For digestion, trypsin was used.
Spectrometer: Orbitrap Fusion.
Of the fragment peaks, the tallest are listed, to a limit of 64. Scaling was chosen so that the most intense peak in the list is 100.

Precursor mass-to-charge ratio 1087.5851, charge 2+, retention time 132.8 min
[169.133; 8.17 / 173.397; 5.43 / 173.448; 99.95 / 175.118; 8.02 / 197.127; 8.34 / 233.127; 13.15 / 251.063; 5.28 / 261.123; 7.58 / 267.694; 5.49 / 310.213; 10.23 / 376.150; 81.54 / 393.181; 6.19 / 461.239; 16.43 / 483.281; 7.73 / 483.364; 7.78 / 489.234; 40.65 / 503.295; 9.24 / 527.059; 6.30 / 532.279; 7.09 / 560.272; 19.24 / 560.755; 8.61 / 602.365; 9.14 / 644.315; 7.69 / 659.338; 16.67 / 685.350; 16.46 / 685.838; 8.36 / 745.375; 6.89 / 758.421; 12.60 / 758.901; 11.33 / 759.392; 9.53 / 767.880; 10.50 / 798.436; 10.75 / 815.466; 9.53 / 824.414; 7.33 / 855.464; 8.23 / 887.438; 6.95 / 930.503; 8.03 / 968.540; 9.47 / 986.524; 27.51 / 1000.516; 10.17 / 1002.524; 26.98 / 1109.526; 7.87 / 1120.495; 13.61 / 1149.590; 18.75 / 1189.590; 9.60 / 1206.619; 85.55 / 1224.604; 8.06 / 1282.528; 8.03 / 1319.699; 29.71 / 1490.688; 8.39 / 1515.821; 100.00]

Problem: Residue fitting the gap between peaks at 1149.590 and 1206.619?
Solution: For a gap of 57.029, the match is glycine (G), with residue mass 57.021.

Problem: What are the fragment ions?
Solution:
- y1, 175.118
- y4, 503.295
- y5, 602.365
- y7, 815.466
- y9, 986.524
- y10, 1149.590
- y11, 1206.619
- y12, 1319.699
- y14, 1515.821
- y14^2, 758.421
- y18^2, 1002.524
- b6, 659.338
- b8, 855.464
- b9, 968.540
- y7-17, 798.436
- y11-17, 1189.590
- VP-28 internal, 169.133
- VP internal, 197.127
- PY-28 internal, 233.127
- PY internal, 261.123
- LPV internal, 310.213
- PYD internal, 376.150
- PYDL internal, 489.234
- PYDLPV internal, 685.350

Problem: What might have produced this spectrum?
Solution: AVPYDLPVIGYGNNVVNTLR
Posterior probability: 99%

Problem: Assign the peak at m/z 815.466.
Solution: What appears at m/z 815.466 is y7, namely the last 7 residues (NVVNTLR), charge 1+.

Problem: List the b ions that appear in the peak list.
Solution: b6, b8 and b9.

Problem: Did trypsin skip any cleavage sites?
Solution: No.

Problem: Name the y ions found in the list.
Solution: y1, y4, y5, y7, y9, y10, y11, y12, y14 and y18.